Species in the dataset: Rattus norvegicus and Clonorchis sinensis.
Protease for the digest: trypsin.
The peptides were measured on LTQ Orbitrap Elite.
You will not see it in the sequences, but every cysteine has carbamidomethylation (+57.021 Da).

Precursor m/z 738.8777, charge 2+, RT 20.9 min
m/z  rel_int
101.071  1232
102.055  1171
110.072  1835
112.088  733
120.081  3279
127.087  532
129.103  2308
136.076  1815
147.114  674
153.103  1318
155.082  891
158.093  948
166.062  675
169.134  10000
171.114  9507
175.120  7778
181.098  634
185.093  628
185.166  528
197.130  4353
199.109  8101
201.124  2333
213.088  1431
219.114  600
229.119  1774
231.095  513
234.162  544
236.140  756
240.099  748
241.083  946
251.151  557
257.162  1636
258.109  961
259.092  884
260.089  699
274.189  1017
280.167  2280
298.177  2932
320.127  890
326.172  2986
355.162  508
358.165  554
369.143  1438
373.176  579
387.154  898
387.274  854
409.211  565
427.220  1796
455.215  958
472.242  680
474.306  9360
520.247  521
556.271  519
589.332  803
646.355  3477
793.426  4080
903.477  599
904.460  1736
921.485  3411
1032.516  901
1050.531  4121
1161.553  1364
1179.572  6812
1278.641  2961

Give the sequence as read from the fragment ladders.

The precursor has m/z 738.8777 and charge 2+, which gives a neutral mass of 1475.741 Da.

The y-ion series, read from the C-terminus, with a start of 19.018 (water plus a proton):
y1 175.120: +156.102 = R
y2 274.189: +99.069 = V
y3 387.274: +113.085 = L/I
y4 474.306: +87.032 = S
y5 589.332: +115.026 = D
y6 646.355: +57.023 = G
y7 793.426: +147.071 = F
y8 921.485: +128.059 = Q
y9 1050.531: +129.046 = E
y10 1179.572: +129.041 = E
y11 1278.641: +99.069 = V
From the last y ion to the whole peptide (MH+): 198.11 = a gap consistent with P + T

In the b series, reading runs from the N-terminus and begins at a proton (1.007):
b2 199.109: +198.102 = a gap consistent with P + T
b3 298.177: +99.068 = V
b4 427.220: +129.043 = E

Reading, N- to C-terminus: [198.102]VEEQFGDSLVR (unresolved stretches are given as masses). Any L could be I.

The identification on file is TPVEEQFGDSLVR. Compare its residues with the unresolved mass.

- TP: calculated 198.100, observed 198.102
Peptide mass: 1475.726 Da (calculated).

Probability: 99%
Identified fragments: imm. Q at 101.071; imm. E at 102.055; imm. R-NH3 at 112.088; imm. F at 120.081; y1-NH3 at 158.093; int. PV-CO at 169.134; a2 at 171.114; y1 at 175.120; b2-H2O at 181.098; int. PV at 197.130; b2 at 199.109; int. SL at 201.124; int. VE at 229.119; int. EQ-H2O at 240.099; int. EE-H2O at 241.083; y2-NH3 at 257.162; int. EQ at 258.109; int. EE at 259.092; int. GDS at 260.089; y2 at 274.189; b3-H2O at 280.167; b3 at 298.177; int. FGD at 320.127; int. PVE at 326.172; int. VEE at 358.165; int. EEQ-H2O at 369.143; int. GDSL at 373.176; int. EEQ at 387.154; y3 at 387.274; b4-H2O at 409.211; b4 at 427.220; int. PVEE at 455.215; y4 at 474.306; y5 at 589.332; y6 at 646.355; y7 at 793.426; y8-H2O at 903.477; y8-NH3 at 904.460; y8 at 921.485; y9-H2O at 1032.516; y9 at 1050.531; y10-H2O at 1161.553; y10 at 1179.572; y11 at 1278.641